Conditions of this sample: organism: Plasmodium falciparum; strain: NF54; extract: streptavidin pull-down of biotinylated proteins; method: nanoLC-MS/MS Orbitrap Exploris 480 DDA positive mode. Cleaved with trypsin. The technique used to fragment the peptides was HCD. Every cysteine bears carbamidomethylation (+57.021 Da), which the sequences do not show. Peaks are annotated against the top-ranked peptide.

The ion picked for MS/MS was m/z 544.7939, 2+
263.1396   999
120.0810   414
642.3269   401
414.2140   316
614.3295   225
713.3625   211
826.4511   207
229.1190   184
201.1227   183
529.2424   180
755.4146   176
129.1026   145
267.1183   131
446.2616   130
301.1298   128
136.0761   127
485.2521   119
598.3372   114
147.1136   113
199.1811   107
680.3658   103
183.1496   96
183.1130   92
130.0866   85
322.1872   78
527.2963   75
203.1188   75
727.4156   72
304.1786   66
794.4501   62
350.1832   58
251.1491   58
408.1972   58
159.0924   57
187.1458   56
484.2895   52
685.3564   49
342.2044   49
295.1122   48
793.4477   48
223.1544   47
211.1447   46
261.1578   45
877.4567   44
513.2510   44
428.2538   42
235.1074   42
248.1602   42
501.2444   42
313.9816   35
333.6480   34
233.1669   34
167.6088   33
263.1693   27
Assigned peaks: 263.1396 = y2 +PF | 229.1190 = b2 +LD | 342.2044 = b3 +I | 642.3269 = b5 +YH | 755.4146 = b6 +I | 826.4511 = b7 +A | 201.1227 = a2 | 614.3295 = a5 | 727.4156 = a6 | 223.1544 = int(HI-28) | 251.1491 = int(HI) | 301.1298 = int(YH) | 322.1872 = int(HIA) | 414.2140 = int(IYH) | 485.2521 = int(YHIA) | 527.2963 = int(IYHI) | 529.2424 = int(DIYH) | 120.0810 = immonium F | 136.0761 = immonium Y
Rank 1: LDIYHIAPF, probability 95%
Molecular formula: C54H77N11O13
Precursor error: +2.8 ppm
Matched intensity: 62%
Backbone bonds with an ion: 5 of 8
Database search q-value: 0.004
Measured neutral mass: 1087.573 Da
Specificity: one end was not made by the enzyme